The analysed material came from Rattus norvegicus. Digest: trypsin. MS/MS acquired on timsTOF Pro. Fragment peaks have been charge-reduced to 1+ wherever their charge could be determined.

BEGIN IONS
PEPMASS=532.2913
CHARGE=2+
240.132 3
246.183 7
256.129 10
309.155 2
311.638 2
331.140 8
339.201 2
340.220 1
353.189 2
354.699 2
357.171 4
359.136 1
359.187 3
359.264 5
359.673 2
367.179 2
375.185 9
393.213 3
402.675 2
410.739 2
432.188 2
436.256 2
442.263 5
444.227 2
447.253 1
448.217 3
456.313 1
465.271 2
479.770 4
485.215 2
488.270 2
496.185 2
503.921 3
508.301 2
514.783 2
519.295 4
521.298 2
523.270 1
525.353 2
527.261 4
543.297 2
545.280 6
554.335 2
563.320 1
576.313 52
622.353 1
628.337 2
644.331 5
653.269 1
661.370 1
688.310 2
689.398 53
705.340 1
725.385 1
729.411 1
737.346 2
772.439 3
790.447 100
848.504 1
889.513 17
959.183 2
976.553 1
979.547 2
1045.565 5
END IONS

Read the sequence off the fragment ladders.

The precursor has m/z 532.2913 and charge 2+, which gives a neutral mass of 1062.568 Da.

y fragments, read from the C-terminus, starting with one water and one proton (19.018):
y2 246.183: +227.165 = a gap that could be K + V
y3 359.264: +113.081 = L/I
y4 519.295: +160.031 = C(+57.02)
y5 576.313: +57.018 = G
y6 689.398: +113.085 = L/I
y7 790.447: +101.049 = T
y8 889.513: +99.066 = V
y9 976.553: +87.040 = S
Mass difference, last y ion to MH+: 87.02 = S

Take a proton (1.007) as the start and read the b series from the N-terminus:
b 375.185: +374.178 = a gap (residues unknown)
b 488.270: +113.085 = L/I

The steps fix SSVTLGC(+57.02)L[227.165], where a mass stands for residues that they leave open. I and L are not distinguished.

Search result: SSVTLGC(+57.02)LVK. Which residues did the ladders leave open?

- VK: calculated 227.163, observed 227.165
Whole peptide: calculated 1062.574 Da, measured 1062.568.

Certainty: confident
Peak annotations: y2 (246.183), b3-H2O (256.129), int(LGC(+57.02)) (331.140), b4-H2O (357.171), y3 (359.264), b4 (375.185), int(TLGC(+57.02)) (432.188), y8-H2O²⁺ (436.256), int(LGC(+57.02)L) (444.227), y9-H2O²⁺ (479.770), b5 (488.270), y4 (519.295), y5 (576.313), y6 (689.398), y7-H2O (772.439), y7 (790.447), y8 (889.513), y9 (976.553)